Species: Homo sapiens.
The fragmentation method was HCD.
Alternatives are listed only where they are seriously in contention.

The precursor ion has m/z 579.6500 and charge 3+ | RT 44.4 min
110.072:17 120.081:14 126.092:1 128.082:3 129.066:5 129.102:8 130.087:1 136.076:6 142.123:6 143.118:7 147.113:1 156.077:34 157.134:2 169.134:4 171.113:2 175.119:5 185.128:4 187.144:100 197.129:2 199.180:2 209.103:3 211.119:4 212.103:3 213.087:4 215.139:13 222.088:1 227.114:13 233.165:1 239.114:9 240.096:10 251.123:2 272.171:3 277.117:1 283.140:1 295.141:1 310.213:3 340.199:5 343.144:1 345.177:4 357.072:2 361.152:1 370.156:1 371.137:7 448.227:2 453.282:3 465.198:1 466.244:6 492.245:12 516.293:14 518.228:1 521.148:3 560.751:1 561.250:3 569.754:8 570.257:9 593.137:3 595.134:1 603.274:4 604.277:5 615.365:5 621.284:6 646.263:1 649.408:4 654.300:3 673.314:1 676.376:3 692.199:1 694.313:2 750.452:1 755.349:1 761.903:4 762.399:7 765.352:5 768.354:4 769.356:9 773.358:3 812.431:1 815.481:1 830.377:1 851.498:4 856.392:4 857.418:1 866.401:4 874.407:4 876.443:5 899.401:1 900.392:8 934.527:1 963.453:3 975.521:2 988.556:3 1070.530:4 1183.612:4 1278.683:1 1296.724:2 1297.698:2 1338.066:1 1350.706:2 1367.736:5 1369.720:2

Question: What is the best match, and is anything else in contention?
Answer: TITGFQTHTTPVLLAH 0.99

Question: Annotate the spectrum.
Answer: 156.077 y1; 227.114 y2; 340.199 y3; 453.282 y4; 649.408 y6; 750.452 y7; 851.498 y8; 988.556 y9; 761.903 y14++; 215.139 b2; 209.103 y2-H2O; 197.129 b2-H2O; 1070.530 b10-H2O; 187.144 a2; 157.134 int. LA-CO; 185.128 int. LA; 211.119 int. TH-CO; 239.114 int. TH; 310.213 int. PVL; 110.072 imm. H; 120.081 imm. F; 762.399 y14++ 13C

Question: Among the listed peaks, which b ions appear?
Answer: b2.

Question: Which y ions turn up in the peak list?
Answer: y1, y2, y3, y4, y6, y7, y8, y9 and y14.